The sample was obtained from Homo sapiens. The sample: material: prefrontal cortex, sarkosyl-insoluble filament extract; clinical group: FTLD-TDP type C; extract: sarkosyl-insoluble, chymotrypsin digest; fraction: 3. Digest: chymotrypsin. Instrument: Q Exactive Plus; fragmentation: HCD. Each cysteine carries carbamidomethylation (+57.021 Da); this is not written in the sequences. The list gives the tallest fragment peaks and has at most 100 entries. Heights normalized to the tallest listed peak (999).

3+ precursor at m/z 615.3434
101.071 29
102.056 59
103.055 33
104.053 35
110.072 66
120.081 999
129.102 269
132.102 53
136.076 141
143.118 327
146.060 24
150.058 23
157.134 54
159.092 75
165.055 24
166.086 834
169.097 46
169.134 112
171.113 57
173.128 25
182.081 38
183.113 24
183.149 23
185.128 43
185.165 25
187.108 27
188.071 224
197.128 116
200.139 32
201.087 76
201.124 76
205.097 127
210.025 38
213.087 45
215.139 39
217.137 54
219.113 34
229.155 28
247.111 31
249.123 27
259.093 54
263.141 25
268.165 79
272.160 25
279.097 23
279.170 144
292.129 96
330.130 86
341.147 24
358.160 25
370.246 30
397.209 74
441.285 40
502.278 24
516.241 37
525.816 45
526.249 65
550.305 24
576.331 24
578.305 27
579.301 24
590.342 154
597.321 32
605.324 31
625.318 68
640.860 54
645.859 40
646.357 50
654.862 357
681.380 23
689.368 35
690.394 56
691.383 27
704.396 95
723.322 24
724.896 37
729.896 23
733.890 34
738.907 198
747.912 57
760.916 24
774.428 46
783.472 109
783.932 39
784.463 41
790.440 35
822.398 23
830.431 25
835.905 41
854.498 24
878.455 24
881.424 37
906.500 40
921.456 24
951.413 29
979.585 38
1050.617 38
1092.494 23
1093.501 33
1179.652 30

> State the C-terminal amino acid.
F, phenylalanine.

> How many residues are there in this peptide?
Its length is 17 residues.

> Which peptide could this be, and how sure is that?
KLQAKDVPVAEEVSALF
How sure: 0.99

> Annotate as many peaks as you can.
101.07: Imm-Q, 102.06: Imm-E, 120.08: Imm-F, 143.12: internal VA-CO, 157.13: internal AL-CO, 166.09: y1, 169.10: internal VS-H2O, 169.13: internal VP-CO, 171.11: internal VA, 185.13: internal AL, 187.11: internal VS, 197.13: internal VP, 200.14: internal AK, 201.09: internal AE, 259.09: internal EE, 268.17: internal PVA, 272.16: internal SAL, 279.17: y2, 330.13: internal AEE, 358.16: internal EEV, 370.25: b3, 397.21: internal PVAE, 441.29: b4, 525.82: b10²⁺, 526.25: internal PVAEE, 590.34: b11²⁺, 625.32: internal PVAEEV, 645.86: b12-H2O²⁺, 646.36: b12-NH3²⁺, 654.86: b12²⁺, 704.40: b13²⁺, 738.91: b14-H2O²⁺, 747.91: b14²⁺, 774.43: b15-H2O²⁺, 783.47: b7, 979.59: b9, 1050.62: b10

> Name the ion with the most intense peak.
The signal at m/z 120.081 is annotated Imm-F: the immonium ion of phenylalanine.

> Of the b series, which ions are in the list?
b3, b4, b7, b9, b10, b11, b12, b13 and b14.